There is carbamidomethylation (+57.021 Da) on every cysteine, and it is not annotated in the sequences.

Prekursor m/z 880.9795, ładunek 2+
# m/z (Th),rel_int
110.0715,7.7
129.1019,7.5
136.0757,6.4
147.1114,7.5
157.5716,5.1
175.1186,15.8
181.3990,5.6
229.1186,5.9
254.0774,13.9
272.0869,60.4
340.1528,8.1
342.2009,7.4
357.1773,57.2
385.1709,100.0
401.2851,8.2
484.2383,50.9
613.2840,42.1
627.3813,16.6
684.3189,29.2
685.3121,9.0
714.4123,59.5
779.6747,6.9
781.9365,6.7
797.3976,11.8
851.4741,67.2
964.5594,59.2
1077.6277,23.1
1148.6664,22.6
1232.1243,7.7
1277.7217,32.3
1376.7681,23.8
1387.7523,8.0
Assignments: y(1) at 175.1186, y(3) at 401.2851, y(5) at 627.3813, y(6) at 714.4123, y(7) at 851.4741, y(8) at 964.5594, y(9) at 1077.6277, y(10) at 1148.6664, y(11) at 1277.7217, y(12) at 1376.7681, b(2) at 272.0869, b(3) at 385.1709, b(4) at 484.2383, b(5) at 613.2840, b(6) at 684.3189, b(7) at 797.3976, b(2)-H2O at 254.0774, a(3) at 357.1773, VE internal at 229.1186, IVE internal at 342.2009, imm H at 110.0715
First choice: [Formyl]-ENIVEAIIHSPELIR
Est. probability: 90%
Next best: none
Modified residues: formylation on the N-terminus | Calculated monoisotopic mass: 1759.9468 Da | Mass error: -1.4 ppm | Share of listed intensity explained: 90% | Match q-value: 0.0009 | Residues the ladder does not order: E1-N2, P11-E12

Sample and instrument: The sample under study is from Homo sapiens. Experimental condition: strain: VCaP; material: prostate cancer cell line. Proteins were subjected to digestion with trypsin. MS instrument: Q Exactive Plus | fragmentation: HCD.